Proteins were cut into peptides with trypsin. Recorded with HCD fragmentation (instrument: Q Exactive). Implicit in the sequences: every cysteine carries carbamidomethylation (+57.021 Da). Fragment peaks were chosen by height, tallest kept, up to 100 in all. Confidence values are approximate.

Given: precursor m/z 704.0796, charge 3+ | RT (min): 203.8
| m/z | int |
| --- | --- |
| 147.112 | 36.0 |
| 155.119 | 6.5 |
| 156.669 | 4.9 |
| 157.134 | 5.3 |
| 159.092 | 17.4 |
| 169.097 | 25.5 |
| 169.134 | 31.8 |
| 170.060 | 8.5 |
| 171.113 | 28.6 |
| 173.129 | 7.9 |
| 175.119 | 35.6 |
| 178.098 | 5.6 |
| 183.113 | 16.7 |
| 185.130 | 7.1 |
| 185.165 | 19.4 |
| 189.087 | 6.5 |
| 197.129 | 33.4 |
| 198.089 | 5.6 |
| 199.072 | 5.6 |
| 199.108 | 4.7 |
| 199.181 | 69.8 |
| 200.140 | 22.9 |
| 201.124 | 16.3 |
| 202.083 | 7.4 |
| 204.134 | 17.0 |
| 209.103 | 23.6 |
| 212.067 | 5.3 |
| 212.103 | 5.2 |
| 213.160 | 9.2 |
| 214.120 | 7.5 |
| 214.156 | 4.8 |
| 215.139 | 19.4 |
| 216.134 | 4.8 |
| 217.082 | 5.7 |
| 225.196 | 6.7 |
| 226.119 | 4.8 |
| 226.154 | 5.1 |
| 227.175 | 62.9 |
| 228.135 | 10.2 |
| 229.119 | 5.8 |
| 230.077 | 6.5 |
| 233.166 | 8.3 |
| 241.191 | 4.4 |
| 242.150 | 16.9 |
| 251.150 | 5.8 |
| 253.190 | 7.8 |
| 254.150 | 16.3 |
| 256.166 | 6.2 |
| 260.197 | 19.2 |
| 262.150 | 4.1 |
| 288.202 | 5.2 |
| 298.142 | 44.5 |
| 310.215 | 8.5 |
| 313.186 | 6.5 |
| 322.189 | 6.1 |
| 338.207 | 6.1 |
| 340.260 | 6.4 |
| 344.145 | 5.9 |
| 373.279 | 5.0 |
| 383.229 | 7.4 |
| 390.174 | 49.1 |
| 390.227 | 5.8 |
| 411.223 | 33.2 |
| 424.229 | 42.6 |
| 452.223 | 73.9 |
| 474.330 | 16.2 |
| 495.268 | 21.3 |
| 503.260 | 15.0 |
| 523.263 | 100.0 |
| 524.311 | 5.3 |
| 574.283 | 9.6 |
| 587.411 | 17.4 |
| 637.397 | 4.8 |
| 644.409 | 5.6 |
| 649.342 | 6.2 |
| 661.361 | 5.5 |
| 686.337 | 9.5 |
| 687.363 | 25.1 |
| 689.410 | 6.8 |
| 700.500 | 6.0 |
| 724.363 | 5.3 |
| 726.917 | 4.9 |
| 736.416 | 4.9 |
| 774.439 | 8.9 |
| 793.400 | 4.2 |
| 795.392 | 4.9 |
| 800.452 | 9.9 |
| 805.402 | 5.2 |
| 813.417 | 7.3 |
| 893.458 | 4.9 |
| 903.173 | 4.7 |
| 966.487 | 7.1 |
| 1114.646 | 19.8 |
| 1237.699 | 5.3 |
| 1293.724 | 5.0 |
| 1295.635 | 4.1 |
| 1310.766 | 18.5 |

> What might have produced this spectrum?
* LLYPAELPVGNDQLLTILK [secure, 99%]

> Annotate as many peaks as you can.
y1 147.112, a2 199.181, b2 227.175, PVG internal 254.150, y2 260.197, PAE internal 298.142, y3 373.279, PAEL internal 411.223, y4 474.330, y5 587.411, b6 687.363, y6 700.500, b7 800.452, y10 1114.646, y12-NH3 1293.724, y12 1310.766

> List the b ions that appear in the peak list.
b2, b6 and b7.